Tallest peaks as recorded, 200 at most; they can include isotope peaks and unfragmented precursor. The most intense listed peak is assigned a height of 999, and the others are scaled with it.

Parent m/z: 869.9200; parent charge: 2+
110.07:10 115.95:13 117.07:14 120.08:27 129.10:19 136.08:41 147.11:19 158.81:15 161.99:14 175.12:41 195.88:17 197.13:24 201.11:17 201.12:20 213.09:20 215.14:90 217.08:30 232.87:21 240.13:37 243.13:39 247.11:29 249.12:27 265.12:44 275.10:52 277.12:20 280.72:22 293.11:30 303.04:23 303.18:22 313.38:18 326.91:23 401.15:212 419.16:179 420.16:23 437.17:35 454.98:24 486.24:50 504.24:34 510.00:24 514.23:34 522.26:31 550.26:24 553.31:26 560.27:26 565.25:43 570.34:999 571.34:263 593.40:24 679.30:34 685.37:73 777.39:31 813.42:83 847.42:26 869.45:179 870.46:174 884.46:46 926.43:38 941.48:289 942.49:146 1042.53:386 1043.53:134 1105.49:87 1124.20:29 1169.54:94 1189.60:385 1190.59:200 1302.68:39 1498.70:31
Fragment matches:
ion	m/z
y1+ +R	175.12
y2+ +Q	303.18
y5+ +PGL	570.34
y6+ +D	685.37
y7+ +Q	813.42
y8+ +A	884.46
y9+ +G	941.48
y10+ +T	1042.53
y11+ +F	1189.60
y12+ +I	1302.68
b2+ +EY	293.11
b4+ +GS	437.17
b5+ +I	550.26
b9+	926.43
y5-NH3+	553.31
b2-H2O+	275.10
b4-H2O+	419.16
b6-H2O+	679.30
a2+	265.12
internal SI	201.12
internal DP	213.09
internal FT	249.12
imm(F)	120.08
imm(Y)	136.08
b4-H2O+ iso1	420.16
y5+ iso1	571.34
y9+ iso1	942.49
y10+ iso1	1043.53
Leading candidate: EYGSIFTGAQDPGLQR, probability 99%
PTMs: none
Monoisotopic mass: 1737.8322 Da
Precursor mass error: -3.9 ppm
Matched intensity: 65%
Cleavages seen: 11 of 15

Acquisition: Origin (species): Homo sapiens. The technique used to fragment the peptides was HCD.